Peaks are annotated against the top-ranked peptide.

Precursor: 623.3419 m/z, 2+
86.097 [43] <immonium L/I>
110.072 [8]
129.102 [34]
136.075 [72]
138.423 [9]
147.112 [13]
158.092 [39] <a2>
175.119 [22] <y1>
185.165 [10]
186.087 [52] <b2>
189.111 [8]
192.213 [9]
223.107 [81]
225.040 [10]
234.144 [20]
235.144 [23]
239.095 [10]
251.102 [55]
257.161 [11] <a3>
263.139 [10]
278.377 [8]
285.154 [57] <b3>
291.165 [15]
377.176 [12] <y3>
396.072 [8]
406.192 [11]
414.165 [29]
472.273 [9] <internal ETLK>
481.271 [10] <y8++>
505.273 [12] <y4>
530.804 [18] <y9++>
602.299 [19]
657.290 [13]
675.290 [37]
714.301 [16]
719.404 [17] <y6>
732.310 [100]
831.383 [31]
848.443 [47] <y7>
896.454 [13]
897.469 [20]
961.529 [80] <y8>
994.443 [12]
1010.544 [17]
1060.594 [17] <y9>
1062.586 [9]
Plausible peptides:
#1 NAVIETLKSDR, very high
Elemental formula: C52H92N16O19 | Calculated monoisotopic mass: 1244.6725 Da | Error: -2.6 ppm | Bonds covered: 7 of 10 | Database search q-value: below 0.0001 | Protein's organism: Bacillus atrophaeus | Order taken from the database: N1-A2, T6-L7, S9-D10

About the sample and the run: Origin (species): Bacillus atrophaeus ATCC 9372. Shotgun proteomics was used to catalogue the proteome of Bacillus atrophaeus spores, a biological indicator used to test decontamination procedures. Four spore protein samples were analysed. Sample conditions: strain: ATCC 9372; material: spores; extract: SDS-PAGE single band, trypsin digest. enzyme=trypsin. The instrument was Q Exactive HF.